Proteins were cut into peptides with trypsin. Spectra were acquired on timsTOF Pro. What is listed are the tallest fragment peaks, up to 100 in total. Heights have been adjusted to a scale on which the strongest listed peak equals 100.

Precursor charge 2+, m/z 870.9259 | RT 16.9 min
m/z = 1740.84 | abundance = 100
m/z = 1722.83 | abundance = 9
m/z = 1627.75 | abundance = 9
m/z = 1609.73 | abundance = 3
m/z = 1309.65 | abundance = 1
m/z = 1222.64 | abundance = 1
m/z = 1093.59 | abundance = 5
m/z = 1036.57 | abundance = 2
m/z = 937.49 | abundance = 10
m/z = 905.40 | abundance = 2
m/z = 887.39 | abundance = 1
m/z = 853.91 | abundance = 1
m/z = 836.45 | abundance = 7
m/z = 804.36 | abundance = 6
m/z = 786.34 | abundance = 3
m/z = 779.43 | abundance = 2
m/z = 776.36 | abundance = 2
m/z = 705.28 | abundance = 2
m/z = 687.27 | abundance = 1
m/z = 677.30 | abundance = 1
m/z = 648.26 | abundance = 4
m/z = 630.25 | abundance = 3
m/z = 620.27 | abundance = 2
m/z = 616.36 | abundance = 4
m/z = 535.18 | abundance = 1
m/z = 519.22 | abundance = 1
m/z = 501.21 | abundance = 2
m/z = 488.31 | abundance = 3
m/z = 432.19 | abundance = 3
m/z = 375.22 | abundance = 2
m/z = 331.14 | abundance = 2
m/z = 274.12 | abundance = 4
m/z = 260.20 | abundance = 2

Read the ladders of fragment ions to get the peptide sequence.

Converting the precursor at m/z 870.9259 (2+) to neutral mass gives 1739.837 Da.

y ladder, read from the C-terminal end, beginning with water plus a proton (19.018):
y2 260.20: +241.18 = maybe K + L/I; order not shown
y3 375.22: +115.02 = D
y4 488.31: +113.09 = L/I
y5 616.36: +128.05 = Q
y6 779.43: +163.07 = Y
y7 836.45: +57.02 = G
y8 937.49: +101.04 = T
y9 1036.57: +99.08 = V
y10 1093.59: +57.02 = G
y11 1222.64: +129.05 = E
y? 1627.75: +405.11 = an unassigned stretch
Between the last y ion and the whole peptide (MH+): 113.09 = L/I

b series, reading in from the N-terminus, initial value a proton (1.007):
b2 274.12: +273.11 = maybe C(+57.02) + L/I, or S + W; order not shown
b3 331.14: +57.02 = G
b4 432.19: +101.05 = T
b5 519.22: +87.03 = S
b6 648.26: +129.04 = E
b7 705.28: +57.02 = G
b8 804.36: +99.08 = V
b9 905.40: +101.04 = T

Given the precursor mass, the b ion at 274.12 and the y ion at 1627.75 break bonds that are 160.02 apart: C(+57.02)

Putting the steps together: LC[+57.0215]GTSEGVTGYQLD[gap 241.18]. This is not a full sequence. Leu and Ile weigh the same, so both are written L.

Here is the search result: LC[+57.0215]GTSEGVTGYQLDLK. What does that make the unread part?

- LK: calculated 241.179, observed 241.18
Whole peptide: calculated 1739.840 Da, measured 1739.837.

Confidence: secure, 99%
Peak annotations: 260.20 y2 | 274.12 b2 | 331.14 b3 | 375.22 y3 | 432.19 b4 | 488.31 y4 | 501.21 b5-H2O | 519.22 b5 | 616.36 y5 | 620.27 a6 | 630.25 b6-H2O | 648.26 b6 | 687.27 b7-H2O | 705.28 b7 | 776.36 a8 | 779.43 y6 | 786.34 b8-H2O | 804.36 b8 | 836.45 y7 | 887.39 b9-H2O | 905.40 b9 | 937.49 y8 | 1036.57 y9 | 1093.59 y10 | 1222.64 y11 | 1309.65 y12 | 1609.73 y15-H2O | 1627.75 y15 | 1740.84 precursor